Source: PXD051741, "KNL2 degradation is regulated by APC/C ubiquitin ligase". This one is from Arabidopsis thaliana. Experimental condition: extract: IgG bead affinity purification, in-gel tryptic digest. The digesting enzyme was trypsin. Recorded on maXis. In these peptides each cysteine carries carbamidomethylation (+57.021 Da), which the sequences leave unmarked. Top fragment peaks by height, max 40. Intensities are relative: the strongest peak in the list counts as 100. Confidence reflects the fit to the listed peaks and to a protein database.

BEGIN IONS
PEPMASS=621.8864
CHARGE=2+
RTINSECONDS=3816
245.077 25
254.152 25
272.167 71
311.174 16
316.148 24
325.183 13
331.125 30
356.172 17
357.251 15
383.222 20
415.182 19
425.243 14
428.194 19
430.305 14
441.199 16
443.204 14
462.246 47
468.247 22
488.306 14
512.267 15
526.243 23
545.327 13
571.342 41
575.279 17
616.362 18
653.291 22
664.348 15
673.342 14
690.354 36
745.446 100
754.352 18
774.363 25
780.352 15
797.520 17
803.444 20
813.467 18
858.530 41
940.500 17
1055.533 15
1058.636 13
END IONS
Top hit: LASLISLDGILK
Probability: 90%
Other possibilities: -
PTMs: none; Precursor mass error: -1.0 ppm; Matched intensity: 26%; Cleavages seen: 5 of 11; Precursor neutral mass: 1241.758 Da
Matched peaks: 430.305 = y4, 545.327 = y5, 745.446 = y7, 858.530 = y8, 1058.636 = y10, 813.467 = b8, 254.152 = b3-H2O, 316.148 = int SLD